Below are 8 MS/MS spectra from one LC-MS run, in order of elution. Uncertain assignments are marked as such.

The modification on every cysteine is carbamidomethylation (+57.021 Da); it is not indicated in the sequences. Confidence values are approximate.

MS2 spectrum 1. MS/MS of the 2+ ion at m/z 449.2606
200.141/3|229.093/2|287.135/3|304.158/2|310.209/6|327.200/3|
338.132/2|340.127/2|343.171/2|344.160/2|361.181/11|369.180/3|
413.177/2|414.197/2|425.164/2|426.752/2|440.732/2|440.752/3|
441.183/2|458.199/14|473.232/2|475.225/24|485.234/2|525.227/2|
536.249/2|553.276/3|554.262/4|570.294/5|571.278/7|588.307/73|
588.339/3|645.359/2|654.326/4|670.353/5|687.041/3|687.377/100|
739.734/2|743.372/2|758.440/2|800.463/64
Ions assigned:
  687.377 y6+
  588.307 y5+
  800.463 y7+
  475.225 y4+
  458.199 y4-NH3+
  361.181 y3+
  571.278 y5-NH3+
  310.209 b3+
  670.353 y6-NH3+
  570.294 y5-H2O+
  287.135 y2-NH3+
  440.752 precursor-NH3++
  327.200 int VLN
  414.197 int LNGE
  343.171 y3-H2O+
  344.160 y3-NH3+
  304.158 y2+
Candidate: PLVLNGER
Conf.: confident, 99%
Calculated monoisotopic mass: 896.5080 Da
Protein match: Aminopeptidase N (pepN, P37893)
Organism: Caulobacter vibrioides

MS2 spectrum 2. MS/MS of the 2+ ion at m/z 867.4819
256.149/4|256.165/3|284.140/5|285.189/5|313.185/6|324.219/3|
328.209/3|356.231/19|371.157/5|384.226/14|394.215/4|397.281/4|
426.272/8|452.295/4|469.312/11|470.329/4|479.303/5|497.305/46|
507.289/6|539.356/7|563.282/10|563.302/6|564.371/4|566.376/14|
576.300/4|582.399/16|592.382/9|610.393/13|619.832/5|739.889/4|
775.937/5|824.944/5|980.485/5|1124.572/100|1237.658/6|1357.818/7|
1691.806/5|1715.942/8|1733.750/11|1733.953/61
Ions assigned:
  1124.572 y12+
  1733.953 precursor+
  497.305 b6+
  356.231 a5+
  582.399 a7+
  384.226 b5+
  610.393 b7+
  469.312 a6+
  592.382 b7-H2O+
  313.185 int AAGI
  1237.658 y13+
  479.303 b6-H2O+
  256.165 b3+
Candidate: LAAAGILPGAS[Dehydrated]GAEDVLAR
Conf.: unlikely, 15%
Also possible: LAAAGILPGASGAED[Dehydrated]VLAR [unlikely, 10%]; LAAAGILPGASGAE[Dehydrated]DVLAR [unlikely, 10%]; another sequence or form [likely, 65%]

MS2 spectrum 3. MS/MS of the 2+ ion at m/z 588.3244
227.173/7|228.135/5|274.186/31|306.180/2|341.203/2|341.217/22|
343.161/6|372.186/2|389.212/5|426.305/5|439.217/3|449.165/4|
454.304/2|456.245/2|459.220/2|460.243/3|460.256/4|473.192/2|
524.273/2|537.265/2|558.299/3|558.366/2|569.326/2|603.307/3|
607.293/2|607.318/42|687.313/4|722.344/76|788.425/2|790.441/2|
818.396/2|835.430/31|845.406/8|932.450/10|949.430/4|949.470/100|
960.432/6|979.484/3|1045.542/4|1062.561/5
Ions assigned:
  949.470 y8+
  722.344 y6+
  607.318 y5+
  835.430 y7+
  274.186 y2+
  341.217 b3+
  932.450 y8-NH3+
  227.173 b2+
  343.161 int NLD
  1062.561 y9+
  426.305 a4+
  228.135 int IN
  389.212 y3+
  449.165 int DFAD
  460.256 y4+
  454.304 b4+
  818.396 y7-NH3+
  569.326 b5+
  456.245 int INLD
  372.186 y3-NH3+
Candidate: LINLDFADVR
Conf.: confident, 99%
Calculated monoisotopic mass: 1174.6346 Da
Protein match: Cell division protein FtsZ (ftsZ, B8H080)
Organism: Caulobacter vibrioides

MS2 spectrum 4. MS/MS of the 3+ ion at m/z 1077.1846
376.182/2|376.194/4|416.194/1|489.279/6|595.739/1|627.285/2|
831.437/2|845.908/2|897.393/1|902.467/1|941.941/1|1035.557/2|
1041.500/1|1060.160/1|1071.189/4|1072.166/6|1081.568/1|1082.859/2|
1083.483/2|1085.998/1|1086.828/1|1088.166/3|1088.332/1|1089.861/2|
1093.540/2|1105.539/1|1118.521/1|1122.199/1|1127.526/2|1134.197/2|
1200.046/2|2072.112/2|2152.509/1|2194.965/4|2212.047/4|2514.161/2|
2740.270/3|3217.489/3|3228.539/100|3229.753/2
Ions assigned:
  489.279 y4+
  2194.965 y20+
  1071.189 precursor-H2O+++
  376.194 y3+
  831.437 y7+
  627.285 b5+
  1035.557 b9+
  1200.046 b22++
  1041.500 b19++
  902.467 y8+
Candidate: LNDHFPLVVWQTGSGTQSNMN[Deamidated]ANEVISNR
Conf.: possible, 45%
Also possible: LNDHFPLVVWQTGSGTQSNMNANEVISNR as its M+1 isotope [unlikely, 15%]; LNDHFPLVVWQTGSGTQSN[Deamidated]MNANEVISNR [unlikely, 10%]; LNDHFPLVVWQ[Deamidated]TGSGTQSNMNANEVISNR [unlikely, 5%]; another sequence or form [unlikely, 25%]

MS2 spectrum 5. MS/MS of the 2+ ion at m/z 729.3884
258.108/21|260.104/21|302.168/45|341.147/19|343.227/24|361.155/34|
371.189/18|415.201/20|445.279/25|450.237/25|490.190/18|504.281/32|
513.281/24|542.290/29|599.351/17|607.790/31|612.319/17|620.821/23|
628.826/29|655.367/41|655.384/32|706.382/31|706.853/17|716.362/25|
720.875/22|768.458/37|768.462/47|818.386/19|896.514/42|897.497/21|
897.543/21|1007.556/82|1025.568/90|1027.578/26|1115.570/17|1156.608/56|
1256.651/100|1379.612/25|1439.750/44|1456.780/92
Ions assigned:
  1025.568 y9+
  1007.556 y9-H2O+
  1156.608 y10+
  768.462 y7+
  302.168 b3+
  361.155 int TMQ
  504.281 y9-H2O++
  655.384 y6+
  542.290 y5+
  445.279 y4+
  513.281 y9++
  620.821 y11-NH3++
  720.875 precursor-NH3++
  258.108 int QE
  897.497 y8+
  415.201 b4-H2O+
Candidate: TVTMQELIN[Ammonia-loss]NIAK
Conf.: likely, 65%
Also possible: TVTMQELINN[Ammonia-loss]IAK [unlikely, 5%]; another sequence or form [unlikely, 30%]

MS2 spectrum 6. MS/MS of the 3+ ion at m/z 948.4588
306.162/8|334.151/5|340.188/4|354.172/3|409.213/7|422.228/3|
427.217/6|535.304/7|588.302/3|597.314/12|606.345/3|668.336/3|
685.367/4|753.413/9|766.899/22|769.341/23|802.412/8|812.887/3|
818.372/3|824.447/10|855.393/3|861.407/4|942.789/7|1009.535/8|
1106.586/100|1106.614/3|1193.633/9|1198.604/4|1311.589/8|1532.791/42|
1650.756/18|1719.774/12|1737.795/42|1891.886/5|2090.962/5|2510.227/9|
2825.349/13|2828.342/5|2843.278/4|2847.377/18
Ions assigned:
  1106.586 y11+
  1532.791 y15+
  1737.795 b14+
  769.341 b12++
  766.899 y15++
  1650.756 b13+
  597.314 y12++
  1719.774 b14-H2O+
  824.447 y8+
  753.413 y7+
  2510.227 y23+
  1193.633 y12+
  1311.589 b10+
  1009.535 y10+
  306.162 a2+
  802.412 y16++
  942.789 precursor-NH3+++
  535.304 y5+
  427.217 int PELS
  334.151 b2+
  1891.886 b16+
  2090.962 b18+
  340.188 int PEL
  606.345 y6+
  588.302 y12-H2O++
  422.228 y4+
Candidate: WFDTNYHYLAPELSPGQAFALTSSK
Conf.: confident, 99%
Calculated monoisotopic mass: 2842.3602 Da
Protein match: 5-methyltetrahydropteroyltriglutamate--homocysteine methyltransferase (metE, Q9AAW1)
Organism: Caulobacter vibrioides

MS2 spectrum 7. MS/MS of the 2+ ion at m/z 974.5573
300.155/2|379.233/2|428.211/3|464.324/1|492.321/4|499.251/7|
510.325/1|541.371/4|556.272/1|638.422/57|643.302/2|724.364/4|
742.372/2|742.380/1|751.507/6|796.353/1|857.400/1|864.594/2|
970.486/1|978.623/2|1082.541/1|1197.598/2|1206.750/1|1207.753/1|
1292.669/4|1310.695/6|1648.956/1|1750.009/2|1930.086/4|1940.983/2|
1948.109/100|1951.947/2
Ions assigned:
  1948.109 precursor+
  638.422 y6+
  499.251 b5+
  751.507 y7+
  1310.695 b13+
  724.364 b8-H2O+
  541.371 y5+
  492.321 int PPALI
  428.211 b4+
  300.155 b3+
  379.233 int IPPA
  643.302 b7+
  742.372 b8+
  1197.598 b12+
  864.594 y8+
  1750.009 y17+
  1207.753 y11+ iso1
  857.400 b9+
  1206.750 y11+
  556.272 b6+
  1648.956 y16+
  970.486 b10+
Candidate: PTTQAGSVDLNLIPPALIK
Conf.: confident, 99%
Calculated monoisotopic mass: 1947.1041 Da
Protein match: TonB-dependent receptor (CCNA_02910, A0A0H3CBS1)
Organism: Caulobacter vibrioides

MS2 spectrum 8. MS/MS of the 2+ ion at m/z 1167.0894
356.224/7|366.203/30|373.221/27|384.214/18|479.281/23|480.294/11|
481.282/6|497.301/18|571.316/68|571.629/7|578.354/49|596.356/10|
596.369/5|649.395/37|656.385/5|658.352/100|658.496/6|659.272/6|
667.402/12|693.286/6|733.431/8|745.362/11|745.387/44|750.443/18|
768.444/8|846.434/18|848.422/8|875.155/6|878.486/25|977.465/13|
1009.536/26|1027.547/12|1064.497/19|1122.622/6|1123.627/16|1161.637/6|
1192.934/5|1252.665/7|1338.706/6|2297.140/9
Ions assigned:
  658.352 y6+
  571.316 y5+
  745.387 y7+
  373.221 y3+
  1009.536 b10-H2O+
  1064.497 y10+
  846.434 y8+
  1123.627 b11-NH3+
  977.465 y9+
  1027.547 b10+
  1252.665 b12-NH3+
  1338.706 b13-H2O+
  1122.622 b11-H2O+
Candidate: GIPVIVATQ[Deamidated]M[Oxidation]LESMTSSPTPTR
Conf.: probable, 90%
Calculated monoisotopic mass: 2332.1654 Da
Protein match: Pyruvate kinase (CCNA_02130, A0A0H3C915)
Organism: Caulobacter vibrioides

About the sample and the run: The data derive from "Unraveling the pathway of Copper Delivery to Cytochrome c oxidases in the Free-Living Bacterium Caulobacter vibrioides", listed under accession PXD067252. Organism(s): Caulobacter vibrioides NA1000. Sample details: strain: NA1000; material: whole cells. Protease for the digest: trypsin. The instrument used was timsTOF Pro.